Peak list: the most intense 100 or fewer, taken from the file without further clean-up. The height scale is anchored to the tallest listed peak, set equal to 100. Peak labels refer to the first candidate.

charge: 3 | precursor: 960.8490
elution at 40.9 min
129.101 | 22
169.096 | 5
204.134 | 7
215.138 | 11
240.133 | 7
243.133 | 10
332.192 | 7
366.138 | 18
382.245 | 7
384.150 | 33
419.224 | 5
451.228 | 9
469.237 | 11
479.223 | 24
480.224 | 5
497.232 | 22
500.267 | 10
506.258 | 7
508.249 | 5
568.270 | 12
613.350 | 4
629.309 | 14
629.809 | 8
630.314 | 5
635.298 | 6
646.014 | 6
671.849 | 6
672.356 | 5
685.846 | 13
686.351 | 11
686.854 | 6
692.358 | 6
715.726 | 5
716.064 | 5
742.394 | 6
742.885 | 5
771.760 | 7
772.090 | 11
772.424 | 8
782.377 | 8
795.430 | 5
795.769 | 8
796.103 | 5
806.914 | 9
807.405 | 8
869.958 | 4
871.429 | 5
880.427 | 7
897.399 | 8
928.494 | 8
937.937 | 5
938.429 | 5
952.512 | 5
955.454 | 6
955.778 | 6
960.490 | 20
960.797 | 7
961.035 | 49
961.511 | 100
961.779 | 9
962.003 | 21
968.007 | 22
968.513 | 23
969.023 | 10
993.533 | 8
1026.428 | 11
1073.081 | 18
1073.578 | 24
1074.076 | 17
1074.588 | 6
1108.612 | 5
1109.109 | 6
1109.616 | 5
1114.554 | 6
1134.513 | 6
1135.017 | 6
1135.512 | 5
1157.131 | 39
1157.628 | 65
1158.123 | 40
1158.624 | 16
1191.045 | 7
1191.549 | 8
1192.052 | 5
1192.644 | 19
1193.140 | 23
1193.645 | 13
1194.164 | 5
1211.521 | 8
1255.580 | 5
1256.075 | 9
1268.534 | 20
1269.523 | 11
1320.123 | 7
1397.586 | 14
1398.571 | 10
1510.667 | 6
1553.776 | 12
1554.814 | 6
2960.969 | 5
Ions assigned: 692.358 -> y7, 1114.554 -> y11, 1553.776 -> y15, 869.958 -> y17²⁺ +GK, 968.007 -> y19²⁺ +PV, 1073.081 -> y21²⁺ +PL, 1108.612 -> y22²⁺ +A, 1157.131 -> y23²⁺ +P, 1192.644 -> y24²⁺ +A, 384.150 -> b4, 497.232 -> b5 +I, 568.270 -> b6 +A, 952.512 -> b19²⁺, 129.101 -> y1-H2O, 366.138 -> b4-H2O, 479.223 -> b5-H2O, 928.494 -> b10-H2O, 469.237 -> a5, 240.133 -> int. APA, 382.245 -> int. PVGK, 480.224 -> b5-H2O isotope, 968.513 -> y19²⁺ isotope, 969.023 -> y19²⁺ 2nd isotope, 1073.578 -> y21²⁺ isotope, 1074.076 -> y21²⁺ 2nd isotope, 1074.588 -> y21²⁺ 3rd isotope, 1109.109 -> y22²⁺ isotope, 1109.616 -> y22²⁺ 2nd isotope, 1157.628 -> y23²⁺ isotope, 1158.123 -> y23²⁺ 2nd isotope, 1158.624 -> y23²⁺ 3rd isotope, 1193.140 -> y24²⁺ isotope, 1193.645 -> y24²⁺ 2nd isotope
Plausible peptides: {"[Gln->pyro-Glu]-QGNTIAPAPLPVGKPLTQHAVDTSAQSAK": "90%"}
Backbone bonds with an ion: 11 of 28; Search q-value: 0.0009; Taxon: Caenorhabditis elegans; Observed mass: 2879.525 Da

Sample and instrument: Species sampled: Caenorhabditis elegans. The protease here was trypsin. Instrument: Orbitrap Exploris 480; fragmentation: HCD.